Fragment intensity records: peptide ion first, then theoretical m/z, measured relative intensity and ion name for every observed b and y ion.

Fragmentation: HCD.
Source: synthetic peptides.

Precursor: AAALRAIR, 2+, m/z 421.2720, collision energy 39
143.081 | 37 <b2>
175.119 | 100 <y1>
214.119 | 16 <b3>
258.174 | 1 <y4^2+>
288.203 | 12 <y2>
314.716 | 4 <y5^2+>
327.203 | 2 <b4>
350.235 | 4 <y6^2+>
359.240 | 16 <y3>
385.753 | 7 <y7^2+>
483.304 | 9 <b5>
515.341 | 2 <y4>
554.341 | 7 <b6>
667.425 | 7 <b7>
699.462 | 1 <y6>

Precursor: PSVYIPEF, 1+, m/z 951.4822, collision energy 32
185.092 | 16 <b2>
284.160 | 75 <b3>
295.129 | 2 <y2>
392.182 | 34 <y3>
447.224 | 100 <b4>
505.266 | 5 <y4>
560.308 | 15 <b5>
657.361 | 2 <b6>

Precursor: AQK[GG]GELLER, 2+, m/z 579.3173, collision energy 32
175.119 | 15 <y1>
200.103 | 22 <b2>
304.162 | 12 <y2>
417.246 | 12 <y3>
442.241 | 22 <b3>
479.769 | 17 <y7^2+>
530.330 | 18 <y4>
543.799 | 4 <y8^2+>
659.372 | 13 <y5>
716.394 | 100 <y6>
741.389 | 2 <b6>
958.532 | 78 <y7>

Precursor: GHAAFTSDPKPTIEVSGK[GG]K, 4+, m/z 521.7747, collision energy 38
147.113 | 15 <y1>
195.088 | 67 <b2>
266.125 | 57 <b3>
337.162 | 38 <b4>
338.166 | 6 <b10^3+>
389.251 | 27 <y2>
446.272 | 34 <y3>
484.230 | 37 <b5>
488.277 | 5 <y8^2+>
533.304 | 100 <y4>
536.803 | 5 <y9^2+>
585.278 | 16 <b6>
605.796 | 11 <b12^2+>
632.373 | 34 <y5>
761.415 | 17 <y6>
787.337 | 67 <b8>
1072.600 | 11 <y9>

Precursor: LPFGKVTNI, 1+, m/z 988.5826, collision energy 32
211.144 | 29 <b2>
246.145 | 2 <y2>
347.193 | 4 <y3>
358.213 | 19 <b3>
415.234 | 21 <b4>
543.329 | 99 <b5>
574.356 | 13 <y5>
631.377 | 31 <y6>
642.397 | 100 <b6>
743.445 | 39 <b7>
778.446 | 10 <y7>
857.488 | 37 <b8>
875.499 | 47 <y8>

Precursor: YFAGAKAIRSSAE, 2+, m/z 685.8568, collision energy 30
148.060 | 12 <y1>
219.098 | 6 <y2>
311.139 | 47 <b2>
382.176 | 11 <b3>
431.243 | 7 <y8^2+>
439.198 | 8 <b4>
466.762 | 4 <y9^2+>
489.780 | 4 <b9^2+>
495.272 | 28 <y10^2+>
510.235 | 7 <b5>
530.791 | 100 <y11^2+>
549.263 | 13 <y5>
576.812 | 15 <b11^2+>
604.325 | 55 <y12^2+>
612.330 | 17 <b12^2+>
638.330 | 2 <b6>
662.347 | 20 <y6>
709.367 | 7 <b7>
733.384 | 54 <y7>
822.451 | 3 <b8>
861.479 | 38 <y8>
932.516 | 16 <y9>
978.552 | 1 <b9>
989.537 | 42 <y10>
1060.575 | 57 <y11>
1207.643 | 4 <y12>

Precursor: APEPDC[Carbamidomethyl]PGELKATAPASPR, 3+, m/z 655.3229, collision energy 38
169.097 | 50 <b2>
175.119 | 5 <y1>
264.150 | 10 <y5^2+>
272.172 | 11 <y2>
298.140 | 17 <b3>
359.204 | 7 <y3>
430.241 | 6 <y4>
449.759 | 6 <y9^2+>
527.294 | 85 <y5>
598.331 | 34 <y6>
599.333 | 10 <y12^2+>
647.859 | 32 <y13^2+>
670.250 | 4 <b6>
699.378 | 64 <y7>
727.875 | 26 <y14^2+>
770.416 | 100 <y8>
785.388 | 9 <y15^2+>
824.324 | 2 <b8>
833.914 | 44 <y16^2+>
898.510 | 44 <y9>
953.367 | 6 <b9>
1011.595 | 25 <y10>
1066.451 | 2 <b10>
1140.637 | 6 <y11>
1197.659 | 10 <y12>
1294.711 | 34 <y13>

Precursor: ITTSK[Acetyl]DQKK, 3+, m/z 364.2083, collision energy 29
147.113 | 40 <y1>
215.139 | 14 <b2>
275.208 | 18 <y2>
344.703 | 8 <y5^2+>
388.219 | 48 <y6^2+>
403.266 | 19 <y3>
438.743 | 58 <y7^2+>
489.267 | 51 <y8^2+>
518.293 | 34 <y4>
688.399 | 36 <y5>
775.431 | 100 <y6>
876.479 | 13 <y7>